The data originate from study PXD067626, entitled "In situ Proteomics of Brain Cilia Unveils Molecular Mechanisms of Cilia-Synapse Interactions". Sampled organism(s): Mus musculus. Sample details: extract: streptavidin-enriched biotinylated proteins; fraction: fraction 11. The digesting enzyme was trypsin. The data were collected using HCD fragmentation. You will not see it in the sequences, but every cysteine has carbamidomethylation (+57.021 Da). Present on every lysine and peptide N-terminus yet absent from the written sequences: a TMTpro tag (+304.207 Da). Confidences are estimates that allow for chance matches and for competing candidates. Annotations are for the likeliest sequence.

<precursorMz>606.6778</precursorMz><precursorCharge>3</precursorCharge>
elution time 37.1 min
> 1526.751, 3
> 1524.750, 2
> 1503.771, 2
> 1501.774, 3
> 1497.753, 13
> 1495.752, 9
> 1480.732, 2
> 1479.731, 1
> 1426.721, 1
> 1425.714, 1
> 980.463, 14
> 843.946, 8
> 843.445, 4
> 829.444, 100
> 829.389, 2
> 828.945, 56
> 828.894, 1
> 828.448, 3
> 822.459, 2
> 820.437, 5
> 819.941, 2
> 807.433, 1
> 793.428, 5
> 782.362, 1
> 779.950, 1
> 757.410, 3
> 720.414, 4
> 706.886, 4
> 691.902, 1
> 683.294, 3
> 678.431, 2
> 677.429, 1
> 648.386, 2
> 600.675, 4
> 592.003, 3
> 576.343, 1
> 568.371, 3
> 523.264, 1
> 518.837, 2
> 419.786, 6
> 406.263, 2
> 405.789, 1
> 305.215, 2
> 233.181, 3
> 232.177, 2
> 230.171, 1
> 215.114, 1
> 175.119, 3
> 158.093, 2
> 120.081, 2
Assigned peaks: 120.081: immonium F, 158.093: y1-NH3, 175.119: y1, 215.114: y2-NH3, 305.215: intact tag, 406.263: b1, 419.786: b2^2, 518.837: b4^2, 523.264: y5, 568.371: b5^2, 600.675: parent-H2O^3, 648.386: b6^2, 683.294: y6, 691.902: b7^2, 706.886: y10^2, 720.414: b8^2, 782.362: y7, 822.459: b10^2, 980.463: y9
Peptide call: TKPTVCSGFGR 99%
Modifications: only the fixed ones
Error: +0.0 ppm
Matched intensity: 20%
Residues whose order the peaks leave open: P3-T4, F9-G10